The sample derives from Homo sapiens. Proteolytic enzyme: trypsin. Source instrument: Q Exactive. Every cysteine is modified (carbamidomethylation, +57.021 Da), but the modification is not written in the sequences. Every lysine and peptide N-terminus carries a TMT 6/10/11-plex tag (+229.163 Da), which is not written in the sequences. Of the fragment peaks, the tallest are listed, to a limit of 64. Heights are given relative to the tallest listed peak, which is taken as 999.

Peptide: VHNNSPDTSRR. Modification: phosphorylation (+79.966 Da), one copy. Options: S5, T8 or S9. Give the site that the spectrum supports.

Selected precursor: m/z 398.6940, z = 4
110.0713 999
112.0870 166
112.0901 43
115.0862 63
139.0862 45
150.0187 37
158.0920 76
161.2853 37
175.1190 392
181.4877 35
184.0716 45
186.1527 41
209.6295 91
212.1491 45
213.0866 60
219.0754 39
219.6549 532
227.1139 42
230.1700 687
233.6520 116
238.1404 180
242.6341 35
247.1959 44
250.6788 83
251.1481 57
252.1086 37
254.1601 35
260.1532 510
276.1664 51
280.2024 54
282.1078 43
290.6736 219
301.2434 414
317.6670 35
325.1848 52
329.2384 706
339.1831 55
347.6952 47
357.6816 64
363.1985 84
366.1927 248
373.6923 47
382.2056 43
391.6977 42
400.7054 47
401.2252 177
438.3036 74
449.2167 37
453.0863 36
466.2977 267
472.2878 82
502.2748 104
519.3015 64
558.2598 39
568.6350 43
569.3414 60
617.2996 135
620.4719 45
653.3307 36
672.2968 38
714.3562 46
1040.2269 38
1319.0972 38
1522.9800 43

The modification is assigned to S5: VHNNS[+79.9663]PDTSRR. When tested against y(4)^2+ at 260.1532, y(6)^2+ at 366.1927 and y(4) at 519.3015, the placement at S5 holds and the placement at T8 does not. It is S5, and not S9, that fits y(3)^2+ at 209.6295, y(4)^2+ at 260.1532 and y(6)^2+ at 366.1927.

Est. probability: 99%
Assignments: [(175.1190, "y(1)"), (209.6295, "y(3)^2+"), (519.3015, "y(4)"), (260.1532, "y(4)^2+"), (317.6670, "y(5)^2+"), (366.1927, "y(6)^2+"), (329.2384, "b(1)"), (466.2977, "b(2)"), (233.6520, "b(2)^2+"), (290.6736, "b(3)^2+"), (347.6952, "b(4)^2+"), (158.0920, "y(1)-NH3"), (401.2252, "y(3)-NH3"), (502.2748, "y(4)-NH3"), (251.1481, "y(4)-H2O^2+"), (617.2996, "y(5)-NH3"), (714.3562, "y(6)-NH3"), (357.6816, "y(6)-NH3^2+"), (400.7054, "y(7)-H3PO4^2+"), (339.1831, "b(4)-NH3^2+"), (382.2056, "b(5)-H3PO4^2+"), (301.2434, "a(1)"), (438.3036, "a(2)"), (213.0866, "int PD"), (252.1086, "int HN"), (110.0713, "immonium H"), (112.0870, "immonium R-NH3"), (230.1700, "whole tag")]